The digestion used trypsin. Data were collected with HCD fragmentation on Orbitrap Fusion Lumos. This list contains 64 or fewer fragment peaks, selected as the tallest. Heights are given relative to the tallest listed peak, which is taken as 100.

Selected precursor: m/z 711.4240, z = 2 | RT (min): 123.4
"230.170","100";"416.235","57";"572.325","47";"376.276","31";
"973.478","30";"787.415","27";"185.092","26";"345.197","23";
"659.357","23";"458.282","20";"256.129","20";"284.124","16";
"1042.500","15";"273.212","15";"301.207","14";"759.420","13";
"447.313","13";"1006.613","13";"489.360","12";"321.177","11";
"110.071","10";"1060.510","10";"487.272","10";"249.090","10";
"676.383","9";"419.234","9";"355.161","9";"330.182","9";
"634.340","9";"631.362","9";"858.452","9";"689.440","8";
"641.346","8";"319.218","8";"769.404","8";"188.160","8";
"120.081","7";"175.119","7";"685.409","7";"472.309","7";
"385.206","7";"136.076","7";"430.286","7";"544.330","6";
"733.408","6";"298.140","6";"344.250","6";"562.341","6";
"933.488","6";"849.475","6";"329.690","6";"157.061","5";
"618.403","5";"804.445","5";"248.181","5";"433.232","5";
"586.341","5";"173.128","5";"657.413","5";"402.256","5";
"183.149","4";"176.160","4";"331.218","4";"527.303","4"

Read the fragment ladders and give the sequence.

The 2+ precursor ion, m/z 711.4240, has neutral mass 1420.833 Da.

y-ion ladder, read starting at the C-terminus, from H2O plus a proton (19.018):
y1 376.276: +357.258 = K(+229.16)
y2 489.360: +113.084 = L/I
y3 618.403: +129.043 = E
y4 689.440: +71.037 = A
y? 1006.613: +317.173 = unidentified residues
Gap from the last y ion to MH+: 415.23 = possibly W, or A + D, or E + G, after taking off the terminal +229.16 (order not shown)

Starting from a proton (1.007), the b series reads from the N-terminus:
b1 301.207: +300.200 = A with the terminal +229.16
b2 416.235: +115.028 = tentatively D
b3 487.272: +71.037 = A
b4 634.340: +147.068 = F
b5 733.408: +99.068 = V
b6 804.445: +71.037 = A
b7 933.488: +129.043 = E
From the last b ion to the whole peptide (MH+ - H2O): 470.34 = possibly K(+229.16) + L/I (order not shown)

That gives (tmt)-A(115.028 Da)AFVAELK(tmt); these steps do not settle the rest. Read L as L or I.

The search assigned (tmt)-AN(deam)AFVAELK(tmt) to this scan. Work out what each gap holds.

N(deam) weighs 115.027, for the gap of 115.028.
Whole peptide: calculated 1420.833 Da, measured 1420.833.

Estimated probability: 99%
Annotated peaks:
376.276 y1
489.360 y2
618.403 y3
689.440 y4
1006.613 y7
301.207 b1
416.235 b2
487.272 b3
634.340 b4
733.408 b5
804.445 b6
933.488 b7
787.415 b6-NH3
273.212 a1
120.081 imm. F
230.170 cleaved tag